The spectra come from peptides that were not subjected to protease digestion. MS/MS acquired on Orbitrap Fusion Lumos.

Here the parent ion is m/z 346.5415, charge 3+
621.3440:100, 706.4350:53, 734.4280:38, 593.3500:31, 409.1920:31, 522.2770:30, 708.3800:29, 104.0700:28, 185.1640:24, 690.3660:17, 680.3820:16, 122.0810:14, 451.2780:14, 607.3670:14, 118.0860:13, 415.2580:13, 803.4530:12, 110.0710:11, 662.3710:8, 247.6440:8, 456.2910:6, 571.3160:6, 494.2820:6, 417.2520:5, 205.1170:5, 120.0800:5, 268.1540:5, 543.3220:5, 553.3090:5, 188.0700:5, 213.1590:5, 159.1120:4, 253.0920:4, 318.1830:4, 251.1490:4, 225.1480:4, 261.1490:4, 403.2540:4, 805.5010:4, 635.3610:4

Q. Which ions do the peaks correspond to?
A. y1 at 118.0860, y2 at 205.1170, b2 at 213.1590, b5 at 621.3440, b6 at 734.4280, b7^2 at 417.2520, a2 at 185.1640, a5 at 593.3500, a6 at 706.4350, internal HDR at 409.1920, internal RIVS at 456.2910, internal LHDR at 522.2770, imm H at 110.0710

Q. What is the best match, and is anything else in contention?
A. {"VLHDRIVSV": "99%"}

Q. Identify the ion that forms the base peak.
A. The identity of the m/z 621.3440 peak is b5: the first 5 residues (VLHDR), charge 1+.